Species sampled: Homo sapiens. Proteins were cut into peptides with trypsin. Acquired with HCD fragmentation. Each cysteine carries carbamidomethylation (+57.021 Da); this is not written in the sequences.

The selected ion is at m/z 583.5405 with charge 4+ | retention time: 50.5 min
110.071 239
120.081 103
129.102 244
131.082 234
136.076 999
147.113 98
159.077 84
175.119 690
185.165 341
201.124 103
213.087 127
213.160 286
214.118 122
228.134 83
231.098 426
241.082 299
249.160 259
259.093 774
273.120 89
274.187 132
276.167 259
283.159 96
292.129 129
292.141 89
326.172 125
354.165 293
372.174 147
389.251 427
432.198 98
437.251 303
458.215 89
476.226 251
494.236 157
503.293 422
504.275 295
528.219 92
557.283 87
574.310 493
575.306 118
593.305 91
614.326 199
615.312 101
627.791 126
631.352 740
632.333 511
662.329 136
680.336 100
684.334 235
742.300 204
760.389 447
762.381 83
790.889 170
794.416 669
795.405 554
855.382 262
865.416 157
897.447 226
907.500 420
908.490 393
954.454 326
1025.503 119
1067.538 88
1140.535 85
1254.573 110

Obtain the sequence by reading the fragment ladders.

Taking the precursor at m/z 583.5405 with its charge of 4+, we get a neutral mass of 2330.133 Da.

y series, reading in from the C-terminus, initial value water plus a proton (19.018):
y1 175.119: +156.101 = R
y2 274.187: +99.068 = V
y3 437.251: +163.064 = Y
y4 574.310: +137.059 = H
y5 760.389: +186.079 = W
y6 897.447: +137.058 = H
y7 1025.503: +128.056 = Q
y8 1140.535: +115.032 = D
y9 1254.573: +114.038 = N
Going from the last y ion to the whole peptide (MH+): 1076.57 = a gap (residues unknown)

b ions: N-terminus first, starting mass one proton (1.007):
b? 292.141: +291.134 = a gap consistent with Q + Y
b? 494.236: +202.095 = a gap consistent with A + M, or T + T
b? 593.305: +99.069 = V
b? 680.336: +87.031 = S
b? 865.416: +185.080 = a gap consistent with A + N, or G + Q

The complement of y 1254.573 lies 212.16 from b 865.416: a gap consistent with L/I + V

The steps fix {291.134}{202.095}VS{185.080}{212.16}NDQHWHYVR, where a mass stands for residues that they leave open.

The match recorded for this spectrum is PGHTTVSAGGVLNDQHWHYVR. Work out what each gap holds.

291.134 = PGH (calculated 291.133)
202.095 = TT (calculated 202.095)
185.080 = AGG (calculated 185.080)
212.16 = VL (calculated 212.152)
Calculated mass 2330.130 Da; observed 2330.133 Da.

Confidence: high
Peak identities: 110.07 [immonium H], 136.08 [immonium Y], 175.12 [y1], 214.12 [internal-GGV], 273.12 [internal-SAGG], 274.19 [y2], 292.14 [b3], 437.25 [y3], 476.23 [b5-H2O], 494.24 [b5], 557.28 [y4-NH3], 574.31 [y4], 593.31 [b6], 627.79 [y9²⁺], 662.33 [b7-H2O], 680.34 [b7], 684.33 [y10²⁺], 760.39 [y5], 762.38 [y12²⁺], 790.89 [y13²⁺], 865.42 [b10], 897.45 [y6], 1025.50 [y7], 1140.54 [y8], 1254.57 [y9]